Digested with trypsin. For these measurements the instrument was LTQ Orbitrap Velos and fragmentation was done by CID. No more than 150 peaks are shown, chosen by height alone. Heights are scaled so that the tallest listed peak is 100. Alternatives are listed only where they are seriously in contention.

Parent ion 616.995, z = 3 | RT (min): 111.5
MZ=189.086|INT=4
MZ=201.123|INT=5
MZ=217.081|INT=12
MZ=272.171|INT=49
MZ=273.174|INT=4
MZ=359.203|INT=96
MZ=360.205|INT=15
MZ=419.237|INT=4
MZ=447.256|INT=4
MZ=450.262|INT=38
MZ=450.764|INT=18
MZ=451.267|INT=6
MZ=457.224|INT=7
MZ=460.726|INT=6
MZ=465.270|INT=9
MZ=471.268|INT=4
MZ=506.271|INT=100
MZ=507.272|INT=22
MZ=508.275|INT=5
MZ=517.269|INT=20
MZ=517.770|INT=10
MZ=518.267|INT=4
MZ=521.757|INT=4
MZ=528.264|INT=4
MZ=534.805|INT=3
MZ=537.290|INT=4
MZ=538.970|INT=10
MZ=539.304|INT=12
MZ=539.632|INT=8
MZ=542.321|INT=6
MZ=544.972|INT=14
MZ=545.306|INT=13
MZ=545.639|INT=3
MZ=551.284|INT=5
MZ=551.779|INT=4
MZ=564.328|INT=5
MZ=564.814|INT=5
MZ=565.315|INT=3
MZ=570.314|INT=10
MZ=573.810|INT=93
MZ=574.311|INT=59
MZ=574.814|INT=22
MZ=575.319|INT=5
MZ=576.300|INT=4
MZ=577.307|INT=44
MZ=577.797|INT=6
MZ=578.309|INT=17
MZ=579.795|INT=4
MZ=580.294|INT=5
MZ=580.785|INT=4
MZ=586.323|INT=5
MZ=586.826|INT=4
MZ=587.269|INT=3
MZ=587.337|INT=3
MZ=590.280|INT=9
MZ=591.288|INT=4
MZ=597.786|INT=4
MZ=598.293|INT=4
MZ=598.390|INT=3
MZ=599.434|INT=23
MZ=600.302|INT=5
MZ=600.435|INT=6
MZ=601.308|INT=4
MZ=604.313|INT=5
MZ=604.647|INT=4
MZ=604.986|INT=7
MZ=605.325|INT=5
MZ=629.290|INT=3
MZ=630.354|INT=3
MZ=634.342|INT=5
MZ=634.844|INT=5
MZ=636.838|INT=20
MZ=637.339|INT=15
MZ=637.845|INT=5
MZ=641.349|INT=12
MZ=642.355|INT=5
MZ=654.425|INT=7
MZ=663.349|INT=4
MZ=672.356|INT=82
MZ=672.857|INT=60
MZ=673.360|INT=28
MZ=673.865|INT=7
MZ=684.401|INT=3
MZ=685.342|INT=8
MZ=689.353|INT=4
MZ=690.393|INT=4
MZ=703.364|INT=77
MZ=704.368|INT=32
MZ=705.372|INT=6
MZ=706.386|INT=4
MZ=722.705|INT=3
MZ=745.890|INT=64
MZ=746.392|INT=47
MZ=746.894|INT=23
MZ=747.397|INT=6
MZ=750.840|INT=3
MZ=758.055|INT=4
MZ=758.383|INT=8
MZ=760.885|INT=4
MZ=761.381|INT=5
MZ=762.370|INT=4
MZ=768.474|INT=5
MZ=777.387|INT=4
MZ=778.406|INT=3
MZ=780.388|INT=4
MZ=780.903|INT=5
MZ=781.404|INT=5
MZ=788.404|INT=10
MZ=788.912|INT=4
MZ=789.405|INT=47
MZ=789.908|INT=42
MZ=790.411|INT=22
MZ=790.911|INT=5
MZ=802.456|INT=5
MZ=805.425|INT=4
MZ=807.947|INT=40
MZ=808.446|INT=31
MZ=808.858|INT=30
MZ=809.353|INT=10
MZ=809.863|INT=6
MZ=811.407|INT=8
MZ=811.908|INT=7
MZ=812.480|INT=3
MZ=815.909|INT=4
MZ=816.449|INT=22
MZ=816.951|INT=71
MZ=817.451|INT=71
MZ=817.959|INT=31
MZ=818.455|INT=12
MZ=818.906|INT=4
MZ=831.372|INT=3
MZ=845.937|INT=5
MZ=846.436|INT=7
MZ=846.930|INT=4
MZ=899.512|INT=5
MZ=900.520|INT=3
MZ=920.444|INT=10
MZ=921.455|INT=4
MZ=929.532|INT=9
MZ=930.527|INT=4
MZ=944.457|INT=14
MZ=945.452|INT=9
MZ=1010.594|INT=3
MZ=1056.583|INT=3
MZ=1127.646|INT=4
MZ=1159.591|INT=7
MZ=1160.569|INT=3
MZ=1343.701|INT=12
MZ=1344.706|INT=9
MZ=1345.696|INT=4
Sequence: SEPYLLLLDDLAFSPR
Conf.: very high, 99%
PTMs: none
Chemical formula: C86H133N19O26
Calculated mass: 1847.9669 Da
Explained intensity: 51%
Residues the ladder does not order: S1-E2, P3-L5, P15-R16
Fragment ions:
* 272.171 = y2
* 359.203 = y3
* 506.271 = y4
* 577.307 = y5
* 690.393 = y6
* 805.425 = y7
* 920.444 = y8
* 460.726 = y8(2+)
* 517.269 = y9(2+)
* 573.810 = y10(2+)
* 630.354 = y11(2+)
* 816.951 = y14(2+)
* 544.972 = y14(3+)
* 217.081 = b2
* 590.280 = b5
* 703.364 = b6
* 816.449 = b7
* 929.532 = b8
* 1159.591 = b10
* 1343.701 = b12
* 807.947 = y14-18(2+)
* 189.086 = a2
* 273.174 = y2+i
* 360.205 = y3+i
* 507.272 = y4+i
* 508.275 = y4+2i
* 517.770 = y9(2+)+i
* 518.267 = y9(2+)+2i
* 545.306 = y14(3+)+i
* 545.639 = y14(3+)+2i
* 574.311 = y10(2+)+i
* 574.814 = y10(2+)+2i
* 575.319 = y10(2+)+3i
* 578.309 = y5+i
* 591.288 = b5+i
* 704.368 = b6+i
* 705.372 = b6+2i
* 808.446 = y14-18(2+)+i
* 817.451 = y14(2+)+i
* 817.959 = y14(2+)+2i
* 818.455 = y14(2+)+3i
* 921.455 = y8+i
* 930.527 = b8+i
* 1344.706 = b12+i